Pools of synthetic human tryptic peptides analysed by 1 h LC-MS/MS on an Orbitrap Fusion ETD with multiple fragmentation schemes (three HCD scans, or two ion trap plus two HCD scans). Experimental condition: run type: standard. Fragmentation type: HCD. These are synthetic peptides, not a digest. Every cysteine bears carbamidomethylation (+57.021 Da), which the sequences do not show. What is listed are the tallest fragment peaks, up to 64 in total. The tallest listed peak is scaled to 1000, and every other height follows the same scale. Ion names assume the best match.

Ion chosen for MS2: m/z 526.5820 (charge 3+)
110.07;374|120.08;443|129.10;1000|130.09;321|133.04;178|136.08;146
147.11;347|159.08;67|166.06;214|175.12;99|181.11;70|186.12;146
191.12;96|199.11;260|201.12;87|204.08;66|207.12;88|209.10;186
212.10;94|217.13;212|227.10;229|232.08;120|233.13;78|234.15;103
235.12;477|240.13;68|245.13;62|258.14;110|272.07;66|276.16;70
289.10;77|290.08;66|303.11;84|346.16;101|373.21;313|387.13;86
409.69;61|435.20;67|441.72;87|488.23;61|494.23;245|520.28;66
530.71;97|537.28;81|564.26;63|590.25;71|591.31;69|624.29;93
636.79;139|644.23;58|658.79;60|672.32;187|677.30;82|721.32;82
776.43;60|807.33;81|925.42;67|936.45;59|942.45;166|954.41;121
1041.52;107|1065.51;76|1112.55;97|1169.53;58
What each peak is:
  147.11 y1
  234.15 y2
  942.45 y8
  1041.52 y9
  1112.55 y10
  636.79 y11(2+)
  672.32 y12(2+)
  494.23 y13(3+)
  235.12 b2
  129.10 y1-H2O
  130.09 y1-NH3
  537.28 y5-H2O
  925.42 y8-NH3
  207.12 a2
  303.11 internal ACA
  110.07 imm H
  120.08 imm F
  133.04 imm C(cam)
Top hit: PHACAVCARSFSSK (prob. 99%)
PTMs: only the fixed ones | Theoretical neutral mass: 1576.7239 Da | Explained intensity: 49% | Stretches of unproven order: C7-S12